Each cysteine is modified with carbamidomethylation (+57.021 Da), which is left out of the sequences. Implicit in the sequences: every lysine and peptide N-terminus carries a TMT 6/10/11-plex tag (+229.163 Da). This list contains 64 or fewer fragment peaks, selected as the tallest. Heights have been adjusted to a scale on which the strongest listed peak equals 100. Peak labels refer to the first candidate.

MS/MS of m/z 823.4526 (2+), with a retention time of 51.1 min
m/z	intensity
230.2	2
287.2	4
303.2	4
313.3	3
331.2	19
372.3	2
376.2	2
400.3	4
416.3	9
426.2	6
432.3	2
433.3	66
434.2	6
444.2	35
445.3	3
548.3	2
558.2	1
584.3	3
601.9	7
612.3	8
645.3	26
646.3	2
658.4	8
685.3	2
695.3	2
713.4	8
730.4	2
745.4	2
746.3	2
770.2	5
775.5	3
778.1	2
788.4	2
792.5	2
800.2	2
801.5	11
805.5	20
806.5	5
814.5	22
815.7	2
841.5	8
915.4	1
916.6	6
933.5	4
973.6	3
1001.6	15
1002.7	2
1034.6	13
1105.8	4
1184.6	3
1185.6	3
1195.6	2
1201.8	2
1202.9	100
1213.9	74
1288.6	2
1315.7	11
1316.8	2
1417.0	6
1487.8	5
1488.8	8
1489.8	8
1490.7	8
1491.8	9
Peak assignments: y9+ 1202.9; b9+ 1213.9; y2+ 433.3; b2+ 444.2; y4+ 645.3; parent-H2O++ 814.5; y5+ 805.5; b1+ 331.2; b7+ 1001.6; y7+ 1034.6; y10+ 1315.7; a2+ or y2-NH3+ 416.3; b6+ 841.5; b4+ 612.3; y10++ 658.4; b5+ 713.4; y9++ 601.9; y2+ M+1 434.2; y6-NH3+ 916.6; b2-H2O+ 426.2; y5+ M+1 806.5; a1+ 303.2; y6+ 933.5; a7+ 973.6; a4+ 584.3; y9-H2O+ 1184.6; b2+ M+1 445.3; b9-H2O+ 1195.6; b7+ M+1 1002.7; y4+ M+1 646.3; y3+ 548.3; y10+ M+1 1316.8
Putative peptide: TLPATQCPDGK, probability 99%
Modified residues: only the fixed ones
Formula: C65[13C]8H122N16[15N]2O22S
Calculated mass: 1644.8911 Da
Share of listed intensity explained: 82%
Backbone bonds with an ion: 8 of 10
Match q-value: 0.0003
Order not shown by the fragments: P3-A4, G10-K11

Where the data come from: The biological source of the sample is Homo sapiens. Protein digestion was performed with trypsin. Instrument: Orbitrap Fusion Lumos (fragmentation by CID). Expect fragment mass errors of up to 0.5 m/z.